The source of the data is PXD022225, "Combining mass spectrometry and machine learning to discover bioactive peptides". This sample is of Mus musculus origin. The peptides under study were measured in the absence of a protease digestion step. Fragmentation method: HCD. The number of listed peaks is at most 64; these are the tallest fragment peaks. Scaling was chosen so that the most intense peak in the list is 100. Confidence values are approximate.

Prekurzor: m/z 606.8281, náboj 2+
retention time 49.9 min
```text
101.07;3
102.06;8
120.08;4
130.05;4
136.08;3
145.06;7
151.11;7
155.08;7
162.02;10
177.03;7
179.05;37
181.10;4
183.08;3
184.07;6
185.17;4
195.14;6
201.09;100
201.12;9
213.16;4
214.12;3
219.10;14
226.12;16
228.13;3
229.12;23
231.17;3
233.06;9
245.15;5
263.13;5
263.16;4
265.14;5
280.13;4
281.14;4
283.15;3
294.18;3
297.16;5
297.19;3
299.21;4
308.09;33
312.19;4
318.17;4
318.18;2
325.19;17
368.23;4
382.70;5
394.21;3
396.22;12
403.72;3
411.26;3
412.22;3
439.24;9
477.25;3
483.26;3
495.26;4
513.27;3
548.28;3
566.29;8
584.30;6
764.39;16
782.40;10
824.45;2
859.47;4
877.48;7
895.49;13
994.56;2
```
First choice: APQVSTPTLVEA - 0.99
Theoretical neutral mass: 1211.6398 Da
Precursor mass error: +1.5 ppm
Intensity explained: 48%
Bonds covered: 7 of 11
Source protein: Albumin (Alb, P07724)
Location: 439-450
Peak labels: 101.07 (immonium Q), 102.06 (immonium E), 201.09 (y2-H2O), 219.10 (y2), 280.13 (b3-NH3), 294.18 (int. PTL-H2O), 297.16 (b3), 312.19 (int. PTL), 318.17 (y3), 325.19 (int. PQV), 368.23 (a4), 396.22 (b4), 411.26 (int. PTLV), 412.22 (int. PQVS), 483.26 (b5), 513.27 (int. PQVST), 566.29 (b6-H2O), 584.30 (b6), 764.39 (b8-H2O), 782.40 (b8), 877.48 (b9-H2O), 895.49 (b9), 994.56 (b10)